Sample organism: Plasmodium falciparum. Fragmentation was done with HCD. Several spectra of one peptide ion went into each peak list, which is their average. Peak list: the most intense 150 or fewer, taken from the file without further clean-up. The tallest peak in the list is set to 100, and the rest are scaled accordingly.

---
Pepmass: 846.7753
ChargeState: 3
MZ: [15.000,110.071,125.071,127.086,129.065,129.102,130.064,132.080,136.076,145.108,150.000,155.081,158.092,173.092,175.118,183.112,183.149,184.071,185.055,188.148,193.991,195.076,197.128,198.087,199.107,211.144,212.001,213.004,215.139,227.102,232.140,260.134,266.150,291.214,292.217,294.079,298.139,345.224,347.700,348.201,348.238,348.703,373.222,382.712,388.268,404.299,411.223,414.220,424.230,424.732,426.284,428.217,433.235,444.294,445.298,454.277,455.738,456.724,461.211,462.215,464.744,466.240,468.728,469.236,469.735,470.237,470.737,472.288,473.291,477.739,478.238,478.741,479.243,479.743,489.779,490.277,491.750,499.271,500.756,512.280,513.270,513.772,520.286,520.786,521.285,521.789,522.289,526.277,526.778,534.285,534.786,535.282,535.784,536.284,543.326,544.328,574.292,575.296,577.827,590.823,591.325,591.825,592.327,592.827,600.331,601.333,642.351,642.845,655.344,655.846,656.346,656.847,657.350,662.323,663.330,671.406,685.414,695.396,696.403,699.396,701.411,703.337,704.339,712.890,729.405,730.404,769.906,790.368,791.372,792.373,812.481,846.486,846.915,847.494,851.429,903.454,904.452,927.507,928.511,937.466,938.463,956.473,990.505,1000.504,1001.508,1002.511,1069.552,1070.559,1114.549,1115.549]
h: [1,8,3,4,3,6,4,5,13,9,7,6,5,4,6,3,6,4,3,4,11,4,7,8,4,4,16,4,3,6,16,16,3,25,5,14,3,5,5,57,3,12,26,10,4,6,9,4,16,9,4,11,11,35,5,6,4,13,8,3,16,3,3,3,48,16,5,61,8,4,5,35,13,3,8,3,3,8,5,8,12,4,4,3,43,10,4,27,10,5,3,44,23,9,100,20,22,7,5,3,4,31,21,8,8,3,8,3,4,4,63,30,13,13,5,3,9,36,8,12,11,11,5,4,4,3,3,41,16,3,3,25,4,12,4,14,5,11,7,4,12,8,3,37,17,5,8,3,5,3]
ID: (+144.10)-K(+144.10)YDC(+57.02)TLLEINPLSELNDGR
Probability: 99%
Elemental formula: C104[13C]6H180N28[15N]2O36S; Calculated monoisotopic mass: 2537.3039 Da; Bonds covered: 15 of 18; Stretches of unproven order: K1-D3, N16-D17
What each peak is: 175.12 is y(1) +R; 232.14 is y(2) +G; 461.21 is y(4) +ND; 574.29 is y(5) +L; 703.34 is y(6) +E; 790.37 is y(7) +S; 903.45 is y(8) +L; 1000.50 is y(9) +P; 500.76 is y(9)++; 1114.55 is y(10) +N; 695.40 is b(3) +(+144.10)-K(+144.10)YD; 348.20 is b(3)++; 428.22 is b(4)++ +C(+57.02); 956.47 is b(5) +T; 478.74 is b(5)++; 1069.55 is b(6) +L; 535.28 is b(6)++; 591.83 is b(7)++ +L; 656.35 is b(8)++ +E; 712.89 is b(9)++ +I; 769.91 is b(10)++ +N; 158.09 is y(1)-NH3; 491.75 is y(9)-H2O++; 938.46 is b(5)-H2O; 469.74 is b(5)-H2O++; 526.28 is b(6)-H2O++; 183.15 is int PL-CO; 197.13 is int TL-H2O; 211.14 is int PL; 215.14 is int TL; 136.08 is Imm-Y; 145.11 is tag ion; 348.70 is b(3)++ 13C; 462.22 is y(4) 13C; 470.24 is b(5)-H2O++ 13C; 470.74 is b(5)-H2O++ 13C2; 479.24 is b(5)++ 13C; 479.74 is b(5)++ 13C2; 526.78 is b(6)-H2O++ 13C; 535.78 is b(6)++ 13C; 536.28 is b(6)++ 13C2; 575.30 is y(5) 13C; 592.33 is b(7)++ 13C; 592.83 is b(7)++ 13C2; 656.85 is b(8)++ 13C; 657.35 is b(8)++ 13C2; 696.40 is b(3) 13C; 704.34 is y(6) 13C; 791.37 is y(7) 13C; 792.37 is y(7) 13C2; 904.45 is y(8) 13C; 1001.51 is y(9) 13C; 1002.51 is y(9) 13C2; 1070.56 is b(6) 13C; 1115.55 is y(10) 13C